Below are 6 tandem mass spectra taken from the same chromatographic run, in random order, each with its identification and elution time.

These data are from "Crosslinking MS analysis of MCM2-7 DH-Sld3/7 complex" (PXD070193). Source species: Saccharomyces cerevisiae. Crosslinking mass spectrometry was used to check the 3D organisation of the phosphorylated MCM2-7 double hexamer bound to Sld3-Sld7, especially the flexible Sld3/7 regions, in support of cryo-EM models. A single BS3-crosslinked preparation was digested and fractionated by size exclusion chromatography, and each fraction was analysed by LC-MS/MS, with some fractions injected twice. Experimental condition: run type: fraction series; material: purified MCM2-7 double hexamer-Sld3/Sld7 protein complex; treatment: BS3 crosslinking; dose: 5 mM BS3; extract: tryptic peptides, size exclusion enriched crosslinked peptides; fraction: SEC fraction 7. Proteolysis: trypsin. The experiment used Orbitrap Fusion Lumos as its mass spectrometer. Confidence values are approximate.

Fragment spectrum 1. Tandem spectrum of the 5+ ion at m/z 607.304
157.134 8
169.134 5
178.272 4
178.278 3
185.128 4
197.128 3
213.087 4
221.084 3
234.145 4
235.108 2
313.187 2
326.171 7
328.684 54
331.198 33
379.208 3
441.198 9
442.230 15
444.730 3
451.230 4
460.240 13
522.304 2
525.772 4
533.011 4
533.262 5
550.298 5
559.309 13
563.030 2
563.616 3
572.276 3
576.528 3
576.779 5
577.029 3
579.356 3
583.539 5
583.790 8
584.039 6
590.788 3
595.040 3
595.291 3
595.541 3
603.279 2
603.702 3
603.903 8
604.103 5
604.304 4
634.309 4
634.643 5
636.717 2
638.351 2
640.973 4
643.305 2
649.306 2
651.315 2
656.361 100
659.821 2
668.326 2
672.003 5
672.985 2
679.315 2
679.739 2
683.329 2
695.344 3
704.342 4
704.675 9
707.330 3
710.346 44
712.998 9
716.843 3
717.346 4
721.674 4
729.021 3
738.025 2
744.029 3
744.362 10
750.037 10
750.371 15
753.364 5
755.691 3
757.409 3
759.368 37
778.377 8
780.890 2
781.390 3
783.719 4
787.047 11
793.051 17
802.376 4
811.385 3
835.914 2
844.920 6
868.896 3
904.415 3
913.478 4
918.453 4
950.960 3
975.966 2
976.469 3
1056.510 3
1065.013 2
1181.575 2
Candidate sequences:
1) LAEHVTYVHMHNKQPDLDFTPVEPSK (0.99)
Peak assignments:
- a_2, 157.13
- int PV-28, 169.13
- b_2, 185.13
- int PV, 197.13
- int PD, 213.09
- y_2, 234.15
- y_3-18, 313.19
- int PDL, 326.17
- y_6^2, 328.68
- y_3, 331.20
- y_7^2, 379.21
- int PDLD, 441.20
- y_4-18, 442.23
- b_4, 451.23
- y_4, 460.24
- a_5, 522.30
- b_9^2, 525.77
- b_5, 550.30
- y_5, 559.31
- b_14^3, 563.62
- p-18^5, 603.70
- p-17^5, 603.90
- p-17^5 isotope, 604.10
- p-17^5 2nd isotope, 604.30
- b_16^3, 634.31
- b_16^3 isotope, 634.64
- y_6-18, 638.35
- y_6, 656.36
- b_11^2, 659.82
- b_17^3, 672.00
- b_18^3, 710.35
- b_12^2, 716.84
- b_12^2 isotope, 717.35
- y_7, 757.41
- b_19^3, 759.37
- b_13^2, 780.89
- b_13^2 isotope, 781.39
- b_20^3, 793.05
- b_14-18^2, 835.91
- b_14^2, 844.92
- b_8, 913.48
- b_16^2, 950.96
- b_18-17^2, 1056.51
- b_18^2, 1065.01
- b_10, 1181.58
Elution time: 24.5 minutes

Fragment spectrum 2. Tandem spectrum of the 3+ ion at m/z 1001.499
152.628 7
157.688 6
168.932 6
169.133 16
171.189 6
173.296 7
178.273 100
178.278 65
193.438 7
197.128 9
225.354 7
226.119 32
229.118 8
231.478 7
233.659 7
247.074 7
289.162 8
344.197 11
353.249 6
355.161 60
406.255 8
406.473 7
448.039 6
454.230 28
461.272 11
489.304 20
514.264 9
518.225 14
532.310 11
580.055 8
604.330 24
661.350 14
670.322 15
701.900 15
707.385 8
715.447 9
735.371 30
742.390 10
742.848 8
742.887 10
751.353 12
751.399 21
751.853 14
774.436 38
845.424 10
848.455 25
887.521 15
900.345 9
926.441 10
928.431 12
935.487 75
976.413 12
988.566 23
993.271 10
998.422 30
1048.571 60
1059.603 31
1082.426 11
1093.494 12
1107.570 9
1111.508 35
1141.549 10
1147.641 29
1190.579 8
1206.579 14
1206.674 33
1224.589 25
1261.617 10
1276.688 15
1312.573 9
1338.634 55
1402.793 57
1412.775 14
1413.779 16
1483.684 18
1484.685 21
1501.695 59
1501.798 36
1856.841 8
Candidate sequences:
1) (-17.03)-QTEDLYHQLLNYPQEVISIMDQTIK (0.99)
Peak assignments:
- int PQ, 226.12
- int DL, 229.12
- int MD, 247.07
- int PQE, 355.16
- int PQEV, 454.23
- y_4, 489.30
- int YPQE, 518.23
- y_5, 604.33
- y_6, 735.37
- y_13-18^2, 742.39
- y_13-17^2, 742.89
- b_12^2, 751.35
- y_13^2, 751.40
- b_12^2 isotope, 751.85
- y_7, 848.46
- b_15^2, 928.43
- y_8, 935.49
- b_8, 998.42
- y_9, 1048.57
- b_9-18, 1093.49
- b_9, 1111.51
- y_10, 1147.64
- b_10-18, 1206.58
- b_10, 1224.59
- y_11, 1276.69
- b_11, 1338.63
- b_12-18, 1483.68
- b_12-18 isotope, 1484.69
- b_12, 1501.70
- y_13, 1501.80
Elution time: 104.3 minutes

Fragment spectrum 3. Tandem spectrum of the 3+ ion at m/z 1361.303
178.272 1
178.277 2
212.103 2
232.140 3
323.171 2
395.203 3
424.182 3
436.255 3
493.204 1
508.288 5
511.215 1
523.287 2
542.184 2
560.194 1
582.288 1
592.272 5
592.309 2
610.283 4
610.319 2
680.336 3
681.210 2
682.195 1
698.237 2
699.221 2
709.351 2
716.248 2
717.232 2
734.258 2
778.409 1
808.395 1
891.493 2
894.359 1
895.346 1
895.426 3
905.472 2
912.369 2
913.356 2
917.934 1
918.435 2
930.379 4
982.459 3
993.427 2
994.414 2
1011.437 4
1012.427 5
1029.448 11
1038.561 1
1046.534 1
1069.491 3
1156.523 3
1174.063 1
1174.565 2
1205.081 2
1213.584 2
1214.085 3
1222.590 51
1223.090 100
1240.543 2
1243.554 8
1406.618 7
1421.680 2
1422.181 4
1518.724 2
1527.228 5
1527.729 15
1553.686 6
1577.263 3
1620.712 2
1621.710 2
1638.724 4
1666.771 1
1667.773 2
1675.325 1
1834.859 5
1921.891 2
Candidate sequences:
1) EDNNSSSPVVPNPDSVPPQLSSPALFYSSSSSQGDIYGR (0.99)
Peak assignments:
- int PN, 212.10
- y_2, 232.14
- int PPQ, 323.17
- y_3, 395.20
- int PNPD, 424.18
- int PPQL, 436.26
- y_4, 508.29
- int PNPDS, 511.22
- int PPQLS, 523.29
- b_5-18, 542.18
- b_5, 560.19
- int PALFY, 592.31
- int PNPDSV, 610.28
- int PPQLSS, 610.32
- y_6, 680.34
- b_7-18, 716.25
- b_7-17, 717.23
- b_7, 734.26
- y_7, 808.40
- y_8, 895.43
- b_9-18, 912.37
- b_9-17, 913.36
- y_17^2, 917.93
- y_17^2 isotope, 918.44
- b_9, 930.38
- y_9, 982.46
- b_10-18, 1011.44
- b_10-17, 1012.43
- b_10, 1029.45
- y_10, 1069.49
- y_11, 1156.52
- y_22^2, 1174.06
- y_22^2 isotope, 1174.57
- y_23-18^2, 1213.58
- y_23-17^2, 1214.09
- y_23^2, 1222.59
- y_23^2 isotope, 1223.09
- b_12, 1240.54
- y_12, 1243.55
- y_13, 1406.62
- y_27^2, 1421.68
- y_27^2 isotope, 1422.18
- y_29-17^2, 1518.72
- y_29^2, 1527.23
- y_29^2 isotope, 1527.73
- y_14, 1553.69
- b_16-18, 1620.71
- b_16-17, 1621.71
- b_16, 1638.72
- y_15, 1666.77
- y_15 isotope, 1667.77
- y_17, 1834.86
- y_18, 1921.89
Elution time: 75.7 minutes

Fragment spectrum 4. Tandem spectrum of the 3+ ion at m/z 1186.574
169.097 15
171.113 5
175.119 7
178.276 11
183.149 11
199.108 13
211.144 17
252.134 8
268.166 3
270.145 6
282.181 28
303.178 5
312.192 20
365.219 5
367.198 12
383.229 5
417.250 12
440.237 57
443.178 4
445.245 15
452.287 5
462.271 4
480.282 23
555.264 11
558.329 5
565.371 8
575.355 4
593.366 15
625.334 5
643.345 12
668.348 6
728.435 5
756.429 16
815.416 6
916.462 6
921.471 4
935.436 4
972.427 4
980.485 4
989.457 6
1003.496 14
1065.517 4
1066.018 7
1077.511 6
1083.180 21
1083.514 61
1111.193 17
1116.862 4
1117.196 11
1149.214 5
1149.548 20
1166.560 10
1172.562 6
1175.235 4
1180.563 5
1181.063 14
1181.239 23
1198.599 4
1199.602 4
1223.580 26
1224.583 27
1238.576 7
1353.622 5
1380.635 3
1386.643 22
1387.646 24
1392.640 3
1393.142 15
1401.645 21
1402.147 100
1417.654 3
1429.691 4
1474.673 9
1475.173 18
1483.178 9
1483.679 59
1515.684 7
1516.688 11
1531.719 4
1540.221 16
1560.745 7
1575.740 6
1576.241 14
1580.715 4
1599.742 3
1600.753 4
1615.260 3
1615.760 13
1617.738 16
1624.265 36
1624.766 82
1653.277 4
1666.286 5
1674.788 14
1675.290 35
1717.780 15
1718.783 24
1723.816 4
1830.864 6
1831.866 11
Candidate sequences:
1) IPTPAIYPTEDTEGNKLTTEYGYSTFIDHQR (0.99)
Peak assignments:
- y_1, 175.12
- a_2, 183.15
- b_2, 211.14
- int TPA-18, 252.13
- int TPA, 270.15
- int PAI, 282.18
- y_2, 303.18
- b_3, 312.19
- int PTPA, 367.20
- int TPAI, 383.23
- y_3, 440.24
- int PTED, 443.18
- int PAIY, 445.25
- a_5, 452.29
- b_5-18, 462.27
- b_5, 480.28
- y_4, 555.26
- a_6, 565.37
- b_6-18, 575.36
- b_6, 593.37
- int PTPAIY, 643.35
- y_5, 668.35
- a_7, 728.44
- b_7, 756.43
- y_6, 815.42
- y_7, 916.46
- y_8, 1003.50
- y_18^2, 1065.52
- y_18^2 isotope, 1066.02
- y_9, 1166.56
- y_20^2, 1180.56
- b_11, 1198.60
- b_11 isotope, 1199.60
- y_10, 1223.58
- y_10 isotope, 1224.58
- y_11, 1386.64
- y_11 isotope, 1387.65
- y_24-18^2, 1392.64
- y_24-17^2, 1393.14
- y_24^2, 1401.65
- y_25-17^2, 1474.67
- y_25-17^2 isotope, 1475.17
- y_25^2, 1483.18
- y_12, 1515.68
- y_12 isotope, 1516.69
- b_15, 1599.74
- b_15 isotope, 1600.75
- y_28-17^2, 1615.26
- y_14, 1717.78
- y_14 isotope, 1718.78
- y_15, 1830.86
- y_15 isotope, 1831.87
Elution time: 52.2 minutes

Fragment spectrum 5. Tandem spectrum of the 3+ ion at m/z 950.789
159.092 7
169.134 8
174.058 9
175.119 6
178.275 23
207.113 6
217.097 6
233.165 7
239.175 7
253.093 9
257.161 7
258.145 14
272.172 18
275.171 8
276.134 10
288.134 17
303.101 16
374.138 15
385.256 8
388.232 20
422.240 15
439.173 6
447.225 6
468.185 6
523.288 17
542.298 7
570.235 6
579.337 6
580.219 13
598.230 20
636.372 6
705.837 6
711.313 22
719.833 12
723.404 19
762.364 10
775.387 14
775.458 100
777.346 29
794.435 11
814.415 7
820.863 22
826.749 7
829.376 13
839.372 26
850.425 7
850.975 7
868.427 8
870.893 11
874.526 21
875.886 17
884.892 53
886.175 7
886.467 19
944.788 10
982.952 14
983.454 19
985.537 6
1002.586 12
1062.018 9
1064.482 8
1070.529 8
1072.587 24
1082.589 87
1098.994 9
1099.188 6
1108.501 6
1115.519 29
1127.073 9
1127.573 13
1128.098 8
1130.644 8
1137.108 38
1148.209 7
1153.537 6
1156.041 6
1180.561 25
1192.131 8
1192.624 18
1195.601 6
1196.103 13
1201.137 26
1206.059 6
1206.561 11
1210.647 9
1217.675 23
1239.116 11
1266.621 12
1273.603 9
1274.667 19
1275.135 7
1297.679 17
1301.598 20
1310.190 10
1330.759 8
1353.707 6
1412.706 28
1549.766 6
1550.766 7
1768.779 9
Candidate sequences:
1) (+42.01)-MEASHLQIYWHDSQPVYSLTFQK (0.99)
Peak assignments:
- Imm-W, 159.09
- b_1, 174.06
- int HD, 253.09
- y_2-18, 257.16
- y_2-17, 258.15
- y_2, 275.17
- int FQ, 276.13
- b_2, 303.10
- b_3, 374.14
- y_3, 422.24
- int WHD, 439.17
- int PVYS, 447.23
- int HDSQ, 468.19
- y_4, 523.29
- a_5, 570.24
- b_5-18, 580.22
- b_5, 598.23
- y_5, 636.37
- b_6, 711.31
- b_11^2, 719.83
- y_6, 723.40
- y_13^2, 775.39
- b_12^2, 777.35
- b_13^2, 820.86
- b_7, 839.37
- y_14^2, 868.43
- b_14-18^2, 875.89
- b_14^2, 884.89
- y_7, 886.47
- p-18^3, 944.79
- b_16^2, 982.95
- b_16^2 isotope, 983.45
- y_8, 985.54
- y_17-17^2, 1062.02
- b_17^2, 1064.48
- y_17^2, 1070.53
- y_9, 1082.59
- b_18-18^2, 1098.99
- b_9, 1115.52
- y_18^2, 1127.07
- y_18^2 isotope, 1127.57
- y_19^2, 1195.60
- y_19^2 isotope, 1196.10
- b_20-18^2, 1206.06
- b_20-17^2, 1206.56
- y_10, 1210.65
- y_20^2, 1239.12
- a_10, 1273.60
- y_11, 1297.68
- b_10, 1301.60
- y_12, 1412.71
- y_13, 1549.77
- y_13 isotope, 1550.77
- b_14, 1768.78
Elution time: 65.8 minutes

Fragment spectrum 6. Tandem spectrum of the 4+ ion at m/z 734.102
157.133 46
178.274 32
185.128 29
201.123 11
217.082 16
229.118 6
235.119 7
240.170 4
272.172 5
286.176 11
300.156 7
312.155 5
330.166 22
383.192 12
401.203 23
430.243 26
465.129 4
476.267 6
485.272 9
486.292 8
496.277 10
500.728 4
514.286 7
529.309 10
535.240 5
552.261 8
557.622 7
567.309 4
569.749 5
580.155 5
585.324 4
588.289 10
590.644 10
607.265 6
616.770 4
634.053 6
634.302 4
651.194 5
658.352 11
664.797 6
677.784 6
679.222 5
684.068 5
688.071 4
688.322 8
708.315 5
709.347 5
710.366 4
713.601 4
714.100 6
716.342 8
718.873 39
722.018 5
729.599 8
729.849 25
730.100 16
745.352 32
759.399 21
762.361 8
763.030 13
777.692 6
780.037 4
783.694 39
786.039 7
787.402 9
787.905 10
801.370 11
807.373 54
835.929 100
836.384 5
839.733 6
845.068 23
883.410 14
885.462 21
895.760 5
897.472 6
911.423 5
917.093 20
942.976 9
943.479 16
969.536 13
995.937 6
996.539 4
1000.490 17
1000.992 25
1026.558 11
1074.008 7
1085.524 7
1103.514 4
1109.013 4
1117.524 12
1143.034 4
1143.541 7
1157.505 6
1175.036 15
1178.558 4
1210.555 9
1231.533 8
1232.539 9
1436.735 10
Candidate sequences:
1) ALTDLADSM(+15.99)DDVPHPNASAVSSRHPWK (0.99)
Peak assignments:
- a_2, 157.13
- b_2, 185.13
- int DL-28, 201.12
- int TD, 217.08
- int DL, 229.12
- int PH, 235.12
- b_3, 286.18
- int DLA, 300.16
- int DVP, 312.16
- int LTD, 330.17
- b_4-18, 383.19
- b_4, 401.20
- y_3, 430.24
- int DSM(+15.99)D, 465.13
- a_5, 486.29
- b_5-18, 496.28
- b_5, 514.29
- y_15^3, 557.62
- y_4, 567.31
- b_6, 585.32
- y_16^3, 590.64
- y_25^4, 688.07
- y_25^4 isotope, 688.32
- y_13-17^2, 710.37
- y_19^3, 716.34
- y_13^2, 718.87
- p-18^4, 729.60
- p-17^4, 729.85
- p-17^4 isotope, 730.10
- y_20^3, 745.35
- y_21^3, 783.69
- y_14^2, 787.40
- y_14^2 isotope, 787.91
- y_22^3, 807.37
- y_15^2, 835.93
- y_23^3, 845.07
- y_24^3, 883.41
- y_16^2, 885.46
- y_7, 897.47
- y_25^3, 917.09
- y_17^2, 942.98
- y_17^2 isotope, 943.48
- y_8, 996.54
- y_18^2, 1000.49
- y_18^2 isotope, 1000.99
- y_19^2, 1074.01
- y_20-64^2, 1085.52
- y_20-17^2, 1109.01
- y_20^2, 1117.52
- y_21-64^2, 1143.03
- y_21-64^2 isotope, 1143.54
- y_21^2, 1175.04
- y_22-64^2, 1178.56
- y_22^2, 1210.56
- y_13, 1436.74
Elution time: 29.2 minutes